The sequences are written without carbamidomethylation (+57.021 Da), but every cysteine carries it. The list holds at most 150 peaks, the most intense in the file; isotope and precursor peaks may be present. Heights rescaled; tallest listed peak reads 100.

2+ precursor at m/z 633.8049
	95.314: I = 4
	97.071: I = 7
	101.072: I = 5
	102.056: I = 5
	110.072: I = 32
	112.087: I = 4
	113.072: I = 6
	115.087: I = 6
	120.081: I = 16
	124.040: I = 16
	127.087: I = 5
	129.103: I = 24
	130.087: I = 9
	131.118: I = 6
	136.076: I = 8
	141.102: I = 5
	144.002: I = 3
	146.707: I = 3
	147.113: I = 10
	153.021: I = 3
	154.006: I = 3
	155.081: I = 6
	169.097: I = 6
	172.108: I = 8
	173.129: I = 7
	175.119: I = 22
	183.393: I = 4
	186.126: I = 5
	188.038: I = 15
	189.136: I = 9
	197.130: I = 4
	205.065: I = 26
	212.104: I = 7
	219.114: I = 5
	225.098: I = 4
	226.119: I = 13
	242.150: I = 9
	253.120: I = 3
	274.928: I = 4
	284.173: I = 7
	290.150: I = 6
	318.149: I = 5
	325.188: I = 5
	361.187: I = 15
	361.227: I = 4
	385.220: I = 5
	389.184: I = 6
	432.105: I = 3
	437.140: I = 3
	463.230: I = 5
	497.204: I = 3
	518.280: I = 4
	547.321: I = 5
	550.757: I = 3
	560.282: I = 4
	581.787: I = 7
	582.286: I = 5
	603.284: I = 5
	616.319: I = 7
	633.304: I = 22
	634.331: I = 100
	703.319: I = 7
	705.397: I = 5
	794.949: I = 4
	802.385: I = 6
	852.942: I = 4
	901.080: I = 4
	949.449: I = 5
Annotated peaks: y_1 +K at 147.113, y_2 +H at 284.173, y_3 +T at 385.220, y_6 +CSA at 703.319, y_7 +V at 802.385, y_8 +F at 949.449, b_2 +GM(ox) at 205.065, b_3 +I at 318.149, y_1-H2O at 129.103, y_1-NH3 at 130.087, a_3 at 290.150, imm(H) at 110.072, imm(F) at 120.081
Candidate sequences: {"GM(ox)IFVCSATHK": "almost certain"}
Mass error: +4.4 ppm | Explained intensity: 26% | Bond coverage: 7 of 10 | Protein: Splicing factor 3B subunit 3 (SF3B3, Q15393)

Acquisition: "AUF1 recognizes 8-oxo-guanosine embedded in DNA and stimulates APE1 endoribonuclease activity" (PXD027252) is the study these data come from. The sample material stems from Homo sapiens. The study sought proteins that specifically recognise 8-oxo-guanosine ribonucleotides embedded in DNA, using biotinylated double-stranded oligonucleotide baits in pull-down assays followed by LC-MS/MS. Baits carried an unmodified ribo-G, an 8-oxo-riboG, or a ribose abasic-site analogue (rF) opposite dC, each under two IP conditions (300 and 400). Protein digestion was performed with trypsin. Tandem mass spectra were obtained on Q Exactive by means of HCD fragmentation.